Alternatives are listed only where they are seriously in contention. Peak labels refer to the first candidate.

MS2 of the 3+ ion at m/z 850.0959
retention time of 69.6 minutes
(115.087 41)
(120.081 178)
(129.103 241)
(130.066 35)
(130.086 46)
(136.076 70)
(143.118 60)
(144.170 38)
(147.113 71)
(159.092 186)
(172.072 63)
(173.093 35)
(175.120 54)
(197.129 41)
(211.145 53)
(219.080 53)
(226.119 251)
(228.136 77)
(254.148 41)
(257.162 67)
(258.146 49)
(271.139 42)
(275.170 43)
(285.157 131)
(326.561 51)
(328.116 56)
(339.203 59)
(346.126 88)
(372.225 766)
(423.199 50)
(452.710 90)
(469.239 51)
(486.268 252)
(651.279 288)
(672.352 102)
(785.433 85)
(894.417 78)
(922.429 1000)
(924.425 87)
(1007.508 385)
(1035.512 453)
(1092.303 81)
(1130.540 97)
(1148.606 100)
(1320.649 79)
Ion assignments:
y1 +K 147.113
y2 +Q 275.170
y3 +P 372.225
y4 +N 486.268
y5 +W 672.352
y6 +I 785.433
y9 +DTE 1130.540
b5 651.279
b8 +LTG 922.429
b9 +I 1035.512
b10 +L 1148.606
y1-H2O 129.103
y1-NH3 130.086
y2-H2O 257.162
y2-NH3 258.146
y4-NH3 469.239
b8-H2O++ 452.710
internal-NG 172.072
internal-PQ 226.119
internal-LN 228.136
internal-NGV 271.139
internal-LNG 285.157
internal-DTE-H2O 328.116
internal-DTE 346.126
Y immonium 136.076
W immonium 159.092
Candidate: YRSEDLTGILNGVDTEIWNPQK (0.99)
Mods: none
Elemental formula: C112H174N30O38
Calculated mass: 2547.2605 Da
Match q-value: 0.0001
Source protein: Glycogen synthase (glgA, A0A0B7GT63)
Protein positions: 242-263
Order taken from the database: Y1-D5, L6-G8, N11-V13, D14-E16

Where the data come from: Sample details: material: cell pellet. Proteins were cut into peptides with trypsin. For these measurements the instrument was Q Exactive.